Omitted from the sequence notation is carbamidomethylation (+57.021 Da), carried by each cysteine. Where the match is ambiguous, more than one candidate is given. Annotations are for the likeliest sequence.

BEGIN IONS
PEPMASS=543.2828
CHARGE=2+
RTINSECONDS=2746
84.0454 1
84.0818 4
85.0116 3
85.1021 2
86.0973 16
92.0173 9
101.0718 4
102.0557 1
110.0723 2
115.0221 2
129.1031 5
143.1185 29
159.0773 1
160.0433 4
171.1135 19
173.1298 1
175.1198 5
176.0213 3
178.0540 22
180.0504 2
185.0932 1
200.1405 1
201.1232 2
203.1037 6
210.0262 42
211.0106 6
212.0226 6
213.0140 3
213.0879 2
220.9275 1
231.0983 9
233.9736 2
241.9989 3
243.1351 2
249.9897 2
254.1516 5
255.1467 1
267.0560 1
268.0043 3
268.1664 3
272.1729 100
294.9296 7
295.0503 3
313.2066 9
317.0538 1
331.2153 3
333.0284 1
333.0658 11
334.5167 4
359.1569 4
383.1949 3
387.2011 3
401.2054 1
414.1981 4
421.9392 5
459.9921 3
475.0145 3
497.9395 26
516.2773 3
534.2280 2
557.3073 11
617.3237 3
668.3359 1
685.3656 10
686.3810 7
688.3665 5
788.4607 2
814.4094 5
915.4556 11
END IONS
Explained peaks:
175.1198,y1 +R
272.1729,y2 +P
387.2011,y3 +D
557.3073,y5 +GI
685.3656,y6 +Q
915.4556,y8 +TE
171.1135,b2 +AV
401.2054,b4 +TE
255.1467,y2-NH3
668.3359,y6-NH3
254.1516,b3-H2O
383.1949,b4-H2O
143.1185,a2
173.1298,int. VT-CO
185.0932,int. DP-CO
201.1232,int. VT
203.1037,int. TE-CO
213.0879,int. DP
231.0983,int. TE
359.1569,int. TEQ
414.1981,int. QGID
84.0454,immonium E-H2O
86.0973,immonium L/I
101.0718,immonium Q
102.0557,immonium E
Matches:
#1 AVTEQGIDPR, confident
Elemental formula: C45H76N14O17
Theoretical neutral mass: 1084.5513 Da
Share of listed intensity explained: 51%
Bonds covered: 6 of 9
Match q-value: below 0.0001
Measured neutral mass: 1084.551 Da
Order not shown by the fragments: A1-V2, T3-E4, G6-I7

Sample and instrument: Proteolysis: trypsin. The instrument was Q Exactive.